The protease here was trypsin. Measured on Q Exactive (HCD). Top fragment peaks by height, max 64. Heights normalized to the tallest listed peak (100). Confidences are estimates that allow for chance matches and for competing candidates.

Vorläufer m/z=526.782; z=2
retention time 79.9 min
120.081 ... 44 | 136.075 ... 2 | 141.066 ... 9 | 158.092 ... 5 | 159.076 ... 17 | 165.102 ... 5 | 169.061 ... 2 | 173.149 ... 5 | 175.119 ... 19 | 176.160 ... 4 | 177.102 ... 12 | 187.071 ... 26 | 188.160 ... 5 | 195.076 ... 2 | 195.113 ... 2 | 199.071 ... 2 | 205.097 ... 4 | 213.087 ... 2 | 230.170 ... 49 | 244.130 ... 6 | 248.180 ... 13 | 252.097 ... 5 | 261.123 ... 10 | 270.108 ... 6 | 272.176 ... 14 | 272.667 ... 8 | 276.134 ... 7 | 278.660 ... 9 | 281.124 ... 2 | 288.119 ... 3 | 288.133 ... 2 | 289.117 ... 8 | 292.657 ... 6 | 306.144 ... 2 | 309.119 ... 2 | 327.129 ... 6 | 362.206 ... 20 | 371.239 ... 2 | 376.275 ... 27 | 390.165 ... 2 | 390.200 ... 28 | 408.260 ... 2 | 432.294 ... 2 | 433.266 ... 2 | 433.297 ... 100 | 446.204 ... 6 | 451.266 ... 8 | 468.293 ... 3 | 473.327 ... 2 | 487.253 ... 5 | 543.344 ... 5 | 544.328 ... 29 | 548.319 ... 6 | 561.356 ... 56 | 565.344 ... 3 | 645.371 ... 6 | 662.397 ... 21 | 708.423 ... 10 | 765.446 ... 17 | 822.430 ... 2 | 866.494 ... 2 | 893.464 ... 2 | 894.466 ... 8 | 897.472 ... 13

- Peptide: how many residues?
  Number of residues: 8.

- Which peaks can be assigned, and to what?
  376.28	y1 +K(+229.16)
433.30	y2 +G
561.36	y3 +Q
708.42	y4 +F
765.45	y5 +G
866.49	y6 +T
187.07	b2 +GE
288.12	b3 +T
543.34	y3-H2O
544.33	y3-NH3
169.06	b2-H2O
270.11	b3-H2O
327.13	b4-H2O
159.08	a2
177.10	int GF-CO
205.10	int GF
276.13	int FQ
288.13	int TGF-H2O
306.14	int TGF
120.08	imm. F
230.17	cleaved tag

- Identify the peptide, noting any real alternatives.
  GETGFQGK(+229.16) (high, 99%)

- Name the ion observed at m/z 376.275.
  The peak at m/z 376.275 is the ion y1, which here means the last residue (K), charge 1+.

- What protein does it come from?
  Collagen alpha-1(V) chain (COL5A1, P20908), residues 982 to 989; it is shared, with other genes numbering 1.

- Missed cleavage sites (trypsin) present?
  There are none.

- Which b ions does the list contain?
  b2 and b3.